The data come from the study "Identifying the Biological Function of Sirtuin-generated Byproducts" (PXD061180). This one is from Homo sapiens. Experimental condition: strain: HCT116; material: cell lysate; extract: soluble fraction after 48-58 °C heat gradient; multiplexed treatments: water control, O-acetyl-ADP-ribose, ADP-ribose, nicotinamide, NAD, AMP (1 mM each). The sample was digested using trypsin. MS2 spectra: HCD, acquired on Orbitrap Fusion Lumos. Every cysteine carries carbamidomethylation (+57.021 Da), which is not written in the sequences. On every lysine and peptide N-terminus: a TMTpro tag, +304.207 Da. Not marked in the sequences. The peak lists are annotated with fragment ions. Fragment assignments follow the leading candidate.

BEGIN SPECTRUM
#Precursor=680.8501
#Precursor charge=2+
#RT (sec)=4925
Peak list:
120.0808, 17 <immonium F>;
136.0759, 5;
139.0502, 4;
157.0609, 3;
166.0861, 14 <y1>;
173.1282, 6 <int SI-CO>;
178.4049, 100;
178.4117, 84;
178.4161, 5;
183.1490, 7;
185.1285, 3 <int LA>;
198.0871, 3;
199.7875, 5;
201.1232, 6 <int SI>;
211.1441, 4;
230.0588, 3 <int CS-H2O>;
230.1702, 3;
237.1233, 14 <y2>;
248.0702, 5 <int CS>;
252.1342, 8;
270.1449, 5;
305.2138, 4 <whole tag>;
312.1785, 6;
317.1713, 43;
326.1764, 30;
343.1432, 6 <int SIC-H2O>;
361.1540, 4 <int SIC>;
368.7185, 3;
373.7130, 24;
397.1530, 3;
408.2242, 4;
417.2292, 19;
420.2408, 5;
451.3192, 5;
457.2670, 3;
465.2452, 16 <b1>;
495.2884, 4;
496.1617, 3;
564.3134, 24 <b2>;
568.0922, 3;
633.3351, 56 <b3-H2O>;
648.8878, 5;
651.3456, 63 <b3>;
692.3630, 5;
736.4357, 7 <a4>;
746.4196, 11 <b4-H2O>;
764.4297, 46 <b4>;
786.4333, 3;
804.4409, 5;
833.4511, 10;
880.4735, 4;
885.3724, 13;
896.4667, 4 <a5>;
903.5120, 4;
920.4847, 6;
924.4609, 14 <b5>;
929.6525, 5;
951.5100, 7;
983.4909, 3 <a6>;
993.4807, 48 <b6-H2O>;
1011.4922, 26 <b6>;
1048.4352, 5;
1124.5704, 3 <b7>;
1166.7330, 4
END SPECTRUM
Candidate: CVSICSLAF
How sure: 0.99
Mods: only the fixed ones
Calculated mass: 1359.6851 Da
Error: +0.4 ppm
Cleavages seen: 8 of 8
Source protein: WD repeat domain phosphoinositide-interacting protein 2 (WIPI2, Q9Y4P8)
Residues whose order the peaks leave open: none